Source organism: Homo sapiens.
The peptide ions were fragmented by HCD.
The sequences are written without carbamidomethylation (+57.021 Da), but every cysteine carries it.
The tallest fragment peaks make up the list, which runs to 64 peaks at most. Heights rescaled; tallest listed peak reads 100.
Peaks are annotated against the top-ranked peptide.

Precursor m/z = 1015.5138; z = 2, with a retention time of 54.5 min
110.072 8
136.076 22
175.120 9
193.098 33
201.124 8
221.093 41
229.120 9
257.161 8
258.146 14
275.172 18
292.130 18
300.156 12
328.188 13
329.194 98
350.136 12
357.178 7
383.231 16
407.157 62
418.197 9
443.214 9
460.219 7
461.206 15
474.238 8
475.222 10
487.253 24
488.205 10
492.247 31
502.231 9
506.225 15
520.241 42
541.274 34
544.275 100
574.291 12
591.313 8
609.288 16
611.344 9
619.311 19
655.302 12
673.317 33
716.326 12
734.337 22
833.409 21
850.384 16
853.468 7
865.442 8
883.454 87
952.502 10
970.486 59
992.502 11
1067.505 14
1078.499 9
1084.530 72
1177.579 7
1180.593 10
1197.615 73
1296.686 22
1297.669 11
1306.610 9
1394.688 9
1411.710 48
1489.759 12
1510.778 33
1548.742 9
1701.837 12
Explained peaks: [(544.28, "y5"), (883.45, "y8"), (1197.62, "y11"), (1084.53, "y10"), (407.16, "b4"), (970.49, "y9"), (1411.71, "y13"), (520.24, "b5"), (221.09, "b2"), (673.32, "y6"), (1510.78, "y14"), (193.10, "a2"), (492.25, "a5"), (487.25, "y4"), (1296.69, "y12"), (136.08, "immonium Y"), (734.34, "b7"), (833.41, "b8"), (619.31, "b6"), (275.17, "y2"), (292.13, "b3"), (609.29, "internal-PLEGPD"), (258.15, "y2-NH3"), (1067.51, "y10-NH3"), (328.19, "internal-DIV"), (716.33, "b7-H2O"), (350.14, "internal-YAD"), (300.16, "internal-ADI"), (655.30, "y6-H2O"), (1180.59, "y11-NH3"), (1394.69, "y13-NH3"), (502.23, "b5-H2O"), (229.12, "internal-DI"), (443.21, "internal-DIVD"), (591.31, "a6"), (257.16, "y2-H2O"), (201.12, "internal-DI-CO"), (865.44, "y8-H2O")]
Leading candidate: GYADIVDVLNSPLEGPDQK
Match confidence: 99%
Modified residues: none
Molecular formula: C89H140N22O32
Calculated mass: 2029.0004 Da
Backbone bonds with an ion: 14 of 18
Observed mass: 2029.013 Da
Order not shown by the fragments: G1-Y2, P12-L13, P16-D17, Q18-K19